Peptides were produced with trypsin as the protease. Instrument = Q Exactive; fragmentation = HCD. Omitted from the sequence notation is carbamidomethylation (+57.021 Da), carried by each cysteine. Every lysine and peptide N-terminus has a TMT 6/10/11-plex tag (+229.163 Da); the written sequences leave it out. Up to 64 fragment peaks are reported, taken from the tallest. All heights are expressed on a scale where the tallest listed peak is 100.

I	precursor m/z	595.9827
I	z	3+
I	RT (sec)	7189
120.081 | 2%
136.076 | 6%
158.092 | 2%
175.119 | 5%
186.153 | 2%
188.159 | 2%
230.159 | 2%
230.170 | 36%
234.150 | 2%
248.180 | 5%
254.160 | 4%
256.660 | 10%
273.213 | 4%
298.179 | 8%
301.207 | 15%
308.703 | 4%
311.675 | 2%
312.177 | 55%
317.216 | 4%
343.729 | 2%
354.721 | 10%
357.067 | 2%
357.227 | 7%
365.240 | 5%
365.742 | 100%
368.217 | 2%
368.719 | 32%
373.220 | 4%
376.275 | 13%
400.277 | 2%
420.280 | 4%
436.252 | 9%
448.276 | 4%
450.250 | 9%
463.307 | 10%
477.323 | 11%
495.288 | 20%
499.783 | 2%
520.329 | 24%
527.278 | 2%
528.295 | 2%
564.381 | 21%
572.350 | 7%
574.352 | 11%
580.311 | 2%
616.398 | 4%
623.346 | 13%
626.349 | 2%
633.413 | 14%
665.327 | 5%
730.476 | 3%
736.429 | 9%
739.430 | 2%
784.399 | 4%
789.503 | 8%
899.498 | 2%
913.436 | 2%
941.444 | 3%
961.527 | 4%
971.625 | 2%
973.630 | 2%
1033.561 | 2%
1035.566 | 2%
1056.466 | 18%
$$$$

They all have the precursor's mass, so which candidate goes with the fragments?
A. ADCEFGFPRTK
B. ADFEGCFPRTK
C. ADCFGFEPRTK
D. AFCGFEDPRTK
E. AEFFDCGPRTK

D fits best. Series b and y, matched ions: 8 for A, 8 for B, 8 for C, 10 for D and 8 for E.

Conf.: 0.99
Peak annotations:
365.74,y4++
230.17,cleaved tag
1056.47,b7+
301.21,b1+
376.28,y1+
477.32,y2+
357.23,y4-NH3++
665.33,b4+
273.21,a1+
448.28,b2+
616.40,y3-NH3+
317.22,y3++
308.70,y3-NH3++
420.28,a2+
730.48,y4+
941.44,b6+
120.08,imm F
580.31,a3+
230.16,y2-H2O++
Probably mixed in: QHQLYVGVLGSK (3+), giving y2+ 463.31, b2+ 495.29, y3+ 520.33, b3+ 623.35, y4+ 633.41, b4+ 736.43, y6+ 789.50, b5+ 899.50